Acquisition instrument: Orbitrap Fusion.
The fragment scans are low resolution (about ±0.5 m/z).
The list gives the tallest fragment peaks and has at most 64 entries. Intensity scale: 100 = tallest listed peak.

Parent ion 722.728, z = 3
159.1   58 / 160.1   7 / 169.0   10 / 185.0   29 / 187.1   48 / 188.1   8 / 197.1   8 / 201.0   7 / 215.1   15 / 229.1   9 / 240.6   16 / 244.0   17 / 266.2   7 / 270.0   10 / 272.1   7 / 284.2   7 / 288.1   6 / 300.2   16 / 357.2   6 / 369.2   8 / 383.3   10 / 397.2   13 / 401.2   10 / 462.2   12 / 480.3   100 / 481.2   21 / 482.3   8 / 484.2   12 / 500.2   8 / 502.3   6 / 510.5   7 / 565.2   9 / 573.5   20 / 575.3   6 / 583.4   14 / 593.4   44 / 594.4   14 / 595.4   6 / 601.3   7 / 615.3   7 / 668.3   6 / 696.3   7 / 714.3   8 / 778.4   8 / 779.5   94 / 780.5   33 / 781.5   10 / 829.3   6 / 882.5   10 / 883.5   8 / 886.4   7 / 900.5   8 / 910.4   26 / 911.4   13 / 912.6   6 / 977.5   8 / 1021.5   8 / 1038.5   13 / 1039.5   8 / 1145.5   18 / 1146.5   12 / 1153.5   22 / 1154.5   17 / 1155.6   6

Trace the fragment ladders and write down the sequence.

At charge 3+, a precursor m/z of 722.728 gives a neutral mass of 2165.162 Da.

Stepping through the y ions from the C-terminus, beginning from water plus a proton (19.018):
y? 185.0: +166.0 = a gap, left open
y? 284.2: +99.2 = V
y? 383.3: +99.1 = V
y? 480.3: +97.0 = P
y? 593.4: +113.1 = L/I
y? 779.5: +186.1 = W
y? 910.4: +130.9 = M
y? 1038.5: +128.1 = K/Q
y? 1153.5: +115.0 = D
From the last y ion to the intact peptide (MH+): 1012.7 = a gap, left open

b ions, from the N-terminus, starting at a proton (1.007):
b2 215.1: +214.1 = maybe D + V, or L/I + T; order not shown
b3 401.2: +186.1 = W
b4 502.3: +101.1 = T
b5 601.3: +99.0 = V
b6 714.3: +113.0 = L/I
b7 829.3: +115.0 = D
b8 900.5: +71.2 = A

Between the cleavages of b 900.5 and y 1153.5, by the precursor mass: 113.2 = L/I

Together the steps give [gap 214.1]WTVLDALD(K/Q)MWLPVV[gap 166.0], with each open stretch written as its mass. L is written for L/I.

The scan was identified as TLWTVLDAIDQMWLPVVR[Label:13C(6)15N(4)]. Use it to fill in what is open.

214.1: TL, 214.132 by calculation
166.0: R[Label:13C(6)15N(4)], 166.109 by calculation
Total: 2165.158 Da calculated, 2165.162 Da from the precursor.

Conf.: firm
Peak labels: 185.0 -> y1; 284.2 -> y2; 383.3 -> y3; 480.3 -> y4; 240.6 -> y4++; 593.4 -> y5; 779.5 -> y6; 910.4 -> y7; 1038.5 -> y8; 1153.5 -> y9; 215.1 -> b2; 401.2 -> b3; 502.3 -> b4; 601.3 -> b5; 714.3 -> b6; 829.3 -> b7; 900.5 -> b8; 565.2 -> b10++; 266.2 -> y2-H2O; 462.2 -> y4-H2O; 575.3 -> y5-H2O; 1021.5 -> y8-NH3; 197.1 -> b2-H2O; 484.2 -> b4-H2O; 583.4 -> b5-H2O; 696.3 -> b6-H2O; 882.5 -> b8-H2O; 778.4 -> b13-H2O++; 187.1 -> a2; 159.1 -> immonium W; 481.2 -> y4 iso1; 594.4 -> y5 iso1; 780.5 -> y6 iso1; 911.4 -> y7 iso1; 1039.5 -> y8 iso1; 1154.5 -> y9 iso1